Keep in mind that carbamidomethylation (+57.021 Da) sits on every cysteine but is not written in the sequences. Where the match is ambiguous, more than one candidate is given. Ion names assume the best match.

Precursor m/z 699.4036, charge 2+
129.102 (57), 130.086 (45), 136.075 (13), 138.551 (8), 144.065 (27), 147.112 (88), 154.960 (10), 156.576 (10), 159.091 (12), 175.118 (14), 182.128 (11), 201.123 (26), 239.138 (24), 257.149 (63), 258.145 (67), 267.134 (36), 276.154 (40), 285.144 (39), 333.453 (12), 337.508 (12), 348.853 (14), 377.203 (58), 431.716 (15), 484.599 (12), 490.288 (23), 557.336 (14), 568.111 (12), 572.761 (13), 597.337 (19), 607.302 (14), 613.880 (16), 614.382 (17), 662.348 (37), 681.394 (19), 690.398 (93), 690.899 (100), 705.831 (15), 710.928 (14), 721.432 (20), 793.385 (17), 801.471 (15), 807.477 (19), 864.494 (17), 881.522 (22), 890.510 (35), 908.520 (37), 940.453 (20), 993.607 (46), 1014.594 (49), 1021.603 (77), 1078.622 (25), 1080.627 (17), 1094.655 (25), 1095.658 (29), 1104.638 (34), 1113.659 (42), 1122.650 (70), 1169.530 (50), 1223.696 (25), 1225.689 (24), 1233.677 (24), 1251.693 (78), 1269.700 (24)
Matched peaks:
m/z 147.112: y1 +K
m/z 276.154: y2 +E
m/z 377.203: y3 +T
m/z 490.288: y4 +L
m/z 801.471: y7 +PLT
m/z 1014.594: y9 +GR
m/z 1113.659: y10 +V
m/z 557.336: y10++
m/z 613.880: y11++ +L
m/z 285.144: b2 +(+42.01)-EL
m/z 597.337: b5 +VGR
m/z 807.477: b7 +PL
m/z 908.520: b8 +T
m/z 1021.603: b9 +L
m/z 1122.650: b10 +T
m/z 1251.693: b11 +E
m/z 129.102: y1-H2O
m/z 130.086: y1-NH3
m/z 258.145: y2-H2O
m/z 1095.658: y10-H2O
m/z 267.134: b2-H2O
m/z 890.510: b8-H2O
m/z 1104.638: b10-H2O
m/z 1233.677: b11-H2O
m/z 144.065: a1
m/z 257.149: a2
m/z 993.607: a9
m/z 1094.655: a10
m/z 1223.696: a11
m/z 690.398: parent-H2O++
m/z 690.899: parent-NH3++
m/z 614.382: y11++ 13C
Peptide: (+42.01)-ELVGRPLTLTEK (moderate, 75%)
Observed mass: 1396.793 Da

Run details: Organism(s): Flavobacterium johnsoniae UW101. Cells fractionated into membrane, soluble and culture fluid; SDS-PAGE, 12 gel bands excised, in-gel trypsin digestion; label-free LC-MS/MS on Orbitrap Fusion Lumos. The sample: strain: UW101; extract: SDS-PAGE gel bands, trypsin digest. Digestion: trypsin. The mass spectrometer was Orbitrap Fusion Lumos.